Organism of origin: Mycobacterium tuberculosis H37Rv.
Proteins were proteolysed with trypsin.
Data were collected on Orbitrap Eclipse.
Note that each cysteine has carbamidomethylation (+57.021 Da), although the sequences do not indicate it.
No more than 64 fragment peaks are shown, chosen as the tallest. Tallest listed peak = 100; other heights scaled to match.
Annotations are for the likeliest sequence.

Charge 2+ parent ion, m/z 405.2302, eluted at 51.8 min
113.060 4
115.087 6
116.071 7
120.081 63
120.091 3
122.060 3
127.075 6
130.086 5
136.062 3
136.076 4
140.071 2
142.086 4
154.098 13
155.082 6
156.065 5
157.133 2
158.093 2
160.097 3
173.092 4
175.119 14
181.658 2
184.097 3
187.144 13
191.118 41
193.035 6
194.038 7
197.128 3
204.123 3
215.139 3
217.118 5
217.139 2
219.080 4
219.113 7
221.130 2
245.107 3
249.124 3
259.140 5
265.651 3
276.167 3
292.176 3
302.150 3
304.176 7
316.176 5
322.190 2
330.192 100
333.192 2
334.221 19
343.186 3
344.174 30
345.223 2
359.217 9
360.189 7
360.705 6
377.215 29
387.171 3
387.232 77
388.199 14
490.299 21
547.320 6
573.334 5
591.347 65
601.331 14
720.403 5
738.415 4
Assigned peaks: y5 at 591.347; F immonium at 120.081; a2 at 191.118; y3 at 377.215; y4 at 490.299; y1 at 175.119; y3-NH3 at 360.189; b2 at 219.113; y6-H2O 2+ at 360.705; y2-NH3 at 259.140; y6-H2O at 720.403; y5-H2O at 573.334; y6 at 738.415; b3-H2O at 302.150; y2 at 276.167; y1-NH3 at 158.093
Best hit: AFTITTR (0.99)
PTMs: none; Precursor mass error: +1.9 ppm; Explained intensity: 39%; Bonds covered: 6 of 6; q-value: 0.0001; Source protein: Putative cytochrome P450 136 (cyp136, P9WPM7); Location: 223-229; Taxon: Mycobacterium tuberculosis; Measured neutral mass: 808.446 Da; Stretches of unproven order: none